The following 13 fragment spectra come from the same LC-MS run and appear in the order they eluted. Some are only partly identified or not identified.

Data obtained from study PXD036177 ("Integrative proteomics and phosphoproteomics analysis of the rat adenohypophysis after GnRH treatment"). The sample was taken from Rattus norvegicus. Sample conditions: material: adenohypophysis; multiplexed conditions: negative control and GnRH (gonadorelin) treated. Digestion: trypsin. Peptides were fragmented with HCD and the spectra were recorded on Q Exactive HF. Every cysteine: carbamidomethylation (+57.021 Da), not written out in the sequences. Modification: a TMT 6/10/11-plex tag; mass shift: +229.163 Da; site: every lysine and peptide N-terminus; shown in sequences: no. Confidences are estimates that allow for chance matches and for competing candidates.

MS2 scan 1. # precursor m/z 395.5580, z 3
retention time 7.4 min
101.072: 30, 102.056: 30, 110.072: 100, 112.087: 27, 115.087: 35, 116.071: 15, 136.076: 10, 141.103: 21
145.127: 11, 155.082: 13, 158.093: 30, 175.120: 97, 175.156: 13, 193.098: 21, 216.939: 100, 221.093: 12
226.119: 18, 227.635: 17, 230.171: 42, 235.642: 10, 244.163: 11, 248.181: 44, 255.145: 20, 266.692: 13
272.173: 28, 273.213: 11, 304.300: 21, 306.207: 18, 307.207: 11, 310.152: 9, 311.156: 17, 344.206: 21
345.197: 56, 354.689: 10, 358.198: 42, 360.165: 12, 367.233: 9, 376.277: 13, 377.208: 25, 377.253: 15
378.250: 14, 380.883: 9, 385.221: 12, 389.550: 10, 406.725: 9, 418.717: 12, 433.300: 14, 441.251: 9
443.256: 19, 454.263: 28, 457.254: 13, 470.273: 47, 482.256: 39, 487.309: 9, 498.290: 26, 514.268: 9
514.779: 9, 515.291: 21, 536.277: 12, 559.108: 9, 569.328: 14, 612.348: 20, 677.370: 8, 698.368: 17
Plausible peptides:
* REAEPTPR (confidence 45%)
Measured neutral mass: 1183.652 Da
Fragment annotation:
mz,ion
102.056,immonium E
112.087,immonium R-NH3
158.093,y1-NH3
175.120,y1
230.171,whole tag
235.642,y4 2+
255.145,y2-NH3
272.173,y2
358.198,b4 2+
389.550,precursor-H2O 3+
406.725,b5 2+
457.254,b6 2+
470.273,y4
498.290,b2-NH3
569.328,b3-NH3
698.368,b4-NH3

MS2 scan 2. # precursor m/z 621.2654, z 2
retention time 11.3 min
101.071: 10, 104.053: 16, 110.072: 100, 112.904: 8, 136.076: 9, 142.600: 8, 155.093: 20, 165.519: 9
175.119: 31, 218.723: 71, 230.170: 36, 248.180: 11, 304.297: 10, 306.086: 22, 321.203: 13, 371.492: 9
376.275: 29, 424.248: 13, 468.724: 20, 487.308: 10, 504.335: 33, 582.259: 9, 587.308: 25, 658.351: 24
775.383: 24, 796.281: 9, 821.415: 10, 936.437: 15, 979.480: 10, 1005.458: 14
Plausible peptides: no peptide assigned
Measured neutral mass: 1240.516 Da

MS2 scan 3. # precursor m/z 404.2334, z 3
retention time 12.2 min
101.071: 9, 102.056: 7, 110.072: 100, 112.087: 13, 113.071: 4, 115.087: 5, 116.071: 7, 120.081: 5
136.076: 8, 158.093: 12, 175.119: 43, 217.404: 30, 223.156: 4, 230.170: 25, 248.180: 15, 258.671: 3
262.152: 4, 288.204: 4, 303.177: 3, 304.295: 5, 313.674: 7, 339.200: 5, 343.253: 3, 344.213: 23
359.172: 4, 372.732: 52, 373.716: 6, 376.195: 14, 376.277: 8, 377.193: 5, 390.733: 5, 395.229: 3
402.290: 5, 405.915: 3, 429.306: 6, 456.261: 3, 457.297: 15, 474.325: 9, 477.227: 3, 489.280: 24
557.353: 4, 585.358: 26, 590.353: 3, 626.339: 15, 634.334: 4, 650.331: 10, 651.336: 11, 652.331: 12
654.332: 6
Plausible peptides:
* NIQHLNSR (confidence 98%)
Molecular formula: C48[13C]4H88N17[15N]O15; Species: Rattus norvegicus; Measured neutral mass: 1209.678 Da
Fragment annotation:
mz,ion
101.071,immonium Q
110.072,immonium H
112.087,immonium R-NH3
158.093,y1-NH3
175.119,y1
230.170,whole tag
262.152,y2
313.674,y5 2+
344.213,b1
359.172,y3-NH3
376.195,y3
429.306,a2
457.297,b2
489.280,y4
585.358,b3
626.339,y5

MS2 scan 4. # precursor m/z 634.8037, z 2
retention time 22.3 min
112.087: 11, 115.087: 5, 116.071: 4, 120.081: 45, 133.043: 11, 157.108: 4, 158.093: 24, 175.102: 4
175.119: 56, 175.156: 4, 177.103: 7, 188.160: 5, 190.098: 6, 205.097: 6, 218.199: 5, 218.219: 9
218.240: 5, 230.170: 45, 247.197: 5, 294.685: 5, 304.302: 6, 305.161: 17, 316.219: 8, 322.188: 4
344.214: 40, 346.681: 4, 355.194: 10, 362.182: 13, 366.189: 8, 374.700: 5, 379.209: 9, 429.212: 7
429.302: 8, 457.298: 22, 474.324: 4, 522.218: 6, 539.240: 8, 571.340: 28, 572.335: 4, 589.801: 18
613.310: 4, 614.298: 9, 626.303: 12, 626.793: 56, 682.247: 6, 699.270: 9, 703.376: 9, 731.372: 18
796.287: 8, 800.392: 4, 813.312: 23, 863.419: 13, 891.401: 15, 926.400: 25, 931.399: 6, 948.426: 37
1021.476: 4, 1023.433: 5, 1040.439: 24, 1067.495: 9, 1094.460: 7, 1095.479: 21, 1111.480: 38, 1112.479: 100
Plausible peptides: unknown
Measured neutral mass: 1267.593 Da
Seems to contain ions of: NLNCCGFR [z=2] - y1 175.119, y2 322.188, y3 379.209, b2 457.298, y4 539.240, b3 571.340, y5 699.270, b4 731.372, y6 813.312, b5 891.401, y7 926.400, b6 948.426

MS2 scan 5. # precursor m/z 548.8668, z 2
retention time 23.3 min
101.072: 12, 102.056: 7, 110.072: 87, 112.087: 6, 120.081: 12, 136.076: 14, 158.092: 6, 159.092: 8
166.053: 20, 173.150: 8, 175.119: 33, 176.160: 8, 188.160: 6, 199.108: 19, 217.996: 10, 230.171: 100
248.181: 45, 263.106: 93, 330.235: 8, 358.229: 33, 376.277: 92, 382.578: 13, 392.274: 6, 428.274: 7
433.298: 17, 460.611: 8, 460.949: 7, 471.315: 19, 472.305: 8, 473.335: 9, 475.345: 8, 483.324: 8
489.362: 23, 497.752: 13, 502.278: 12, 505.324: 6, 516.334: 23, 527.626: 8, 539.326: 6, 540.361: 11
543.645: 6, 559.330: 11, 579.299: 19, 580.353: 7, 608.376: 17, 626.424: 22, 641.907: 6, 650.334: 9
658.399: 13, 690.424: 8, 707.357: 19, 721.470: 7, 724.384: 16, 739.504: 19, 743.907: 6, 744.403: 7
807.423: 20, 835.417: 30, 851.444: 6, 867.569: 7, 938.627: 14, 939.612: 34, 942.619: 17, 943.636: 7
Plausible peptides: no reliable match
Measured neutral mass: 1095.719 Da

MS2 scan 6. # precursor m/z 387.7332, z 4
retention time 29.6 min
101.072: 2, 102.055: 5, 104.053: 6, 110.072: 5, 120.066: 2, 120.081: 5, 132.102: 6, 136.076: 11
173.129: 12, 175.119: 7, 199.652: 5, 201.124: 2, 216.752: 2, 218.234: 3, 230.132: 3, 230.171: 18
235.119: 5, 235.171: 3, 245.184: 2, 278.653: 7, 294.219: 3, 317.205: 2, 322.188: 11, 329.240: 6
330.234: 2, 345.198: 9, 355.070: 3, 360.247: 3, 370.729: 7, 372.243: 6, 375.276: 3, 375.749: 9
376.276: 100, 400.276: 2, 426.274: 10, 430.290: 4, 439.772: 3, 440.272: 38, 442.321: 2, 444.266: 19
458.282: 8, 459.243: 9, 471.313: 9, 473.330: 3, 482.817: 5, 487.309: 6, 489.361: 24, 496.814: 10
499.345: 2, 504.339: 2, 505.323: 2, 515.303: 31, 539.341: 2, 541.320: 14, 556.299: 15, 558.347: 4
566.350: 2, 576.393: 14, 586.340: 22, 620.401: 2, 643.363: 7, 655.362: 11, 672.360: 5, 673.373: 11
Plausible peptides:
* KYEIPHFR (confidence 95%)
Molecular formula: C68[13C]8H116N16[15N]2O16; Species: Rattus norvegicus; Measured neutral mass: 1546.904 Da
Fragment annotation:
mz,ion
102.055,immonium E
110.072,immonium H
120.081,immonium F
136.076,immonium Y
175.119,y1
230.171,whole tag
278.653,y4 2+
294.219,b1 2+
322.188,y2
375.749,b2 2+
440.272,b3 2+
459.243,y3
496.814,b4 2+
556.299,y4

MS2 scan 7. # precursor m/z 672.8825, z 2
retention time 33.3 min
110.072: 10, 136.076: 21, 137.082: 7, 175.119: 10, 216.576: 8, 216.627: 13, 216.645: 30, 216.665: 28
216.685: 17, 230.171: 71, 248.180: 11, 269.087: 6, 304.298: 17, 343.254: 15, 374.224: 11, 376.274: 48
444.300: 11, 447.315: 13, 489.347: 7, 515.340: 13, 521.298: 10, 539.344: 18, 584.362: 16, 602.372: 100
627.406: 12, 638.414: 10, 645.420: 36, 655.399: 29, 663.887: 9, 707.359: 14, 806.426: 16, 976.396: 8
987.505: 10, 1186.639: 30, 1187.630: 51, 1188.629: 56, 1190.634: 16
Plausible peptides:
* GSFGEVYK (confidence 80%)
Measured neutral mass: 1343.750 Da
Fragment annotation:
mz,ion
136.076,immonium Y
230.171,whole tag
374.224,b2
376.274,y1
521.298,b3
539.344,y2
638.414,y3
663.887,precursor-H2O 2+
707.359,b5
806.426,b6

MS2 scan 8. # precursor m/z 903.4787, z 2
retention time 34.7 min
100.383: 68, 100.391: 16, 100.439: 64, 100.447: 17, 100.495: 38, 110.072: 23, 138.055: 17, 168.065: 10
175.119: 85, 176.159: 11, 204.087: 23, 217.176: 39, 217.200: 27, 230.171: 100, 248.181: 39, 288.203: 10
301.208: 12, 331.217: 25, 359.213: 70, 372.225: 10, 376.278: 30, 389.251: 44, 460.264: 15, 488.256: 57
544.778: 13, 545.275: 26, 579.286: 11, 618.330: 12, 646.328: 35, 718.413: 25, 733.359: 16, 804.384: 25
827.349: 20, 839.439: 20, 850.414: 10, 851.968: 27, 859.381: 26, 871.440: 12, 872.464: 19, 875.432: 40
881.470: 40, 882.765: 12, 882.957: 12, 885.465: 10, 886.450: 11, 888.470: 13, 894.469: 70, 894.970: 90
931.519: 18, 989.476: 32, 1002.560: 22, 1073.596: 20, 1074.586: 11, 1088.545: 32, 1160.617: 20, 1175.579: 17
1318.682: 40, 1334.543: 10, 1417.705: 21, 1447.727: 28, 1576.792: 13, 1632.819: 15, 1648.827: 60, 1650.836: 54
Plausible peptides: not identified
Measured neutral mass: 1804.943 Da

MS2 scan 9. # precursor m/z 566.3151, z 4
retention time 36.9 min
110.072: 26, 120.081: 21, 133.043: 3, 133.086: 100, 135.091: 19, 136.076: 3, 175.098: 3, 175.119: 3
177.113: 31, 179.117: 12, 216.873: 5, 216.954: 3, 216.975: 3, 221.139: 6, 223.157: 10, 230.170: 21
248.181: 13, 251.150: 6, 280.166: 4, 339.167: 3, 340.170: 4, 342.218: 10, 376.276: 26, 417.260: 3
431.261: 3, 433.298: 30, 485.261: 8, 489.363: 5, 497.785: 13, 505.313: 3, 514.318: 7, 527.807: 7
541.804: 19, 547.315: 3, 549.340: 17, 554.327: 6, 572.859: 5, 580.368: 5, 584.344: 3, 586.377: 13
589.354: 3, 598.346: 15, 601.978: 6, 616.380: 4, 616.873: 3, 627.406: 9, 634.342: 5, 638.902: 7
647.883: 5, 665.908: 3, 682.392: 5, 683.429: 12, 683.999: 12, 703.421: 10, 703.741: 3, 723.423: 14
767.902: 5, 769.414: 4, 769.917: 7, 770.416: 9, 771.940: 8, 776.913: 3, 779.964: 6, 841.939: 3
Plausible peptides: no confident match
Measured neutral mass: 2261.231 Da

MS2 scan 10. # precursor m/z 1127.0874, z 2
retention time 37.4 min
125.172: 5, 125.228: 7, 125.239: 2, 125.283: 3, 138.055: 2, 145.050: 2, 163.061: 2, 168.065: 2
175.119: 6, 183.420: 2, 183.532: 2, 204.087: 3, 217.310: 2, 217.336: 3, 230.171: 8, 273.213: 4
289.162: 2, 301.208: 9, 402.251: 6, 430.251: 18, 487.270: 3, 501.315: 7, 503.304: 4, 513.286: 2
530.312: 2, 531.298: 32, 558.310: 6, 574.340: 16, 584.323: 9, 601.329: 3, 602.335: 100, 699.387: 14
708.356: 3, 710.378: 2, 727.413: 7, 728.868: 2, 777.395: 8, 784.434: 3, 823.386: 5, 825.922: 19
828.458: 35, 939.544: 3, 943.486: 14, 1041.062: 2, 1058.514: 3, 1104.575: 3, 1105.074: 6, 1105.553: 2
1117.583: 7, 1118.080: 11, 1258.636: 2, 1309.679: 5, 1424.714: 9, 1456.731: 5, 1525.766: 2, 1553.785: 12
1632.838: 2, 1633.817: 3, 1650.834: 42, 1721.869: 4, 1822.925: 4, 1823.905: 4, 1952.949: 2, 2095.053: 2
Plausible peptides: no confident match
Measured neutral mass: 2252.160 Da

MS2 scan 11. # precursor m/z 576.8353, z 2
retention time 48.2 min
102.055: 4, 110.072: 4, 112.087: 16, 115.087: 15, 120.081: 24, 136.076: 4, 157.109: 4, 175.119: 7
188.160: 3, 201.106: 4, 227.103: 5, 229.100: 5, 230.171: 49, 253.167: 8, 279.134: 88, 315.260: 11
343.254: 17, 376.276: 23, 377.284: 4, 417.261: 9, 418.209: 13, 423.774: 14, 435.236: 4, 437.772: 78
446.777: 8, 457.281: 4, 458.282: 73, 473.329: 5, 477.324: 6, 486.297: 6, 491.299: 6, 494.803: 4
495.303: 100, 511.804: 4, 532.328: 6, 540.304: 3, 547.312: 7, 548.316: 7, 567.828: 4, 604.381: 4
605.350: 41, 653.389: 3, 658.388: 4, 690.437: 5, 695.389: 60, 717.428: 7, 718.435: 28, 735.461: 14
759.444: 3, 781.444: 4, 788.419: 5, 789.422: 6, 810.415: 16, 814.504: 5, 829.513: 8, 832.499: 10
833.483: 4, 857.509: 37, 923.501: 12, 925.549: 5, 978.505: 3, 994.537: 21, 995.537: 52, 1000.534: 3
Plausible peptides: no confident match
Measured neutral mass: 1151.656 Da

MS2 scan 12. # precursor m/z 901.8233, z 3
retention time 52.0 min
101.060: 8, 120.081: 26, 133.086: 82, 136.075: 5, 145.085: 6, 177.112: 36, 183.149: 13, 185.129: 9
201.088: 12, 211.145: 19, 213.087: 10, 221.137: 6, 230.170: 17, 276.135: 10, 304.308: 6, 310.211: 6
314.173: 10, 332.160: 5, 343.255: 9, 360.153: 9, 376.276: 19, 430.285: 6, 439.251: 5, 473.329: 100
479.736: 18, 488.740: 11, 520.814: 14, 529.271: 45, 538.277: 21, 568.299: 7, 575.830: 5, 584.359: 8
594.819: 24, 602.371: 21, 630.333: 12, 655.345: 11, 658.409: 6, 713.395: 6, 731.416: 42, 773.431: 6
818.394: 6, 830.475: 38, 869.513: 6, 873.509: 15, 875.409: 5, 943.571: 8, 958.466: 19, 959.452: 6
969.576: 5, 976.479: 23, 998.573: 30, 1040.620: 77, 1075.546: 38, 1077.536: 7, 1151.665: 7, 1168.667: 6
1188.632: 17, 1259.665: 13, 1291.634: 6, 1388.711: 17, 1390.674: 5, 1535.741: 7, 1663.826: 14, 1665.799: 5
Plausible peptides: no peptide assigned
Measured neutral mass: 2702.448 Da

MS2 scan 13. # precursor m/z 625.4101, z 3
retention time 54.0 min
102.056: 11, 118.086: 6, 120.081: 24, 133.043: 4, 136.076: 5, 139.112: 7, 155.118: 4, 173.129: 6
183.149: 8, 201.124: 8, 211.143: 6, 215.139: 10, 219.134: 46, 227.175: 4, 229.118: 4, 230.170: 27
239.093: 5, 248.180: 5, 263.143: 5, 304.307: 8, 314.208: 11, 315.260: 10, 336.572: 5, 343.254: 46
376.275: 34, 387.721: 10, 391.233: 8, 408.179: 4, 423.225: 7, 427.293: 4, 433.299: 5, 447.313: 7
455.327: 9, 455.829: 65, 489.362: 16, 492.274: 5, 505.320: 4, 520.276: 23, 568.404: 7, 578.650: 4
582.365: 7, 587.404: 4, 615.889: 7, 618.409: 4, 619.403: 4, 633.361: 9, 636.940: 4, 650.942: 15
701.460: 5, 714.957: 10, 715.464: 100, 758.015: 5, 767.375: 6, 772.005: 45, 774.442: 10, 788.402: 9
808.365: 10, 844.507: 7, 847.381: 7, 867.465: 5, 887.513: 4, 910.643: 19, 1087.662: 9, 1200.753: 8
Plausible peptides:
* IPLKPPPVELLTV (confidence 90%)
Molecular formula: C85[13C]8H158N16[15N]2O21; Species: Rattus norvegicus; Measured neutral mass: 1873.208 Da
Fragment annotation:
mz,ion
102.056,immonium E
118.086,y1
183.149,internal PL-CO
201.124,y2-H2O
211.143,internal PL
215.139,internal LT
219.134,y2
227.175,internal LL
229.118,internal VE
230.170,whole tag
314.208,y3-H2O
315.260,a1
343.254,b1
391.233,internal PPPV
423.225,internal PPVE
427.293,y4-H2O
447.313,b4-NH3 2+
455.829,b4 2+
520.276,internal PPPVE
568.404,internal PLK
619.403,precursor-H2O 3+
633.361,internal PPPVEL
650.942,b8 2+
715.464,b9 2+
772.005,b10 2+
910.643,b4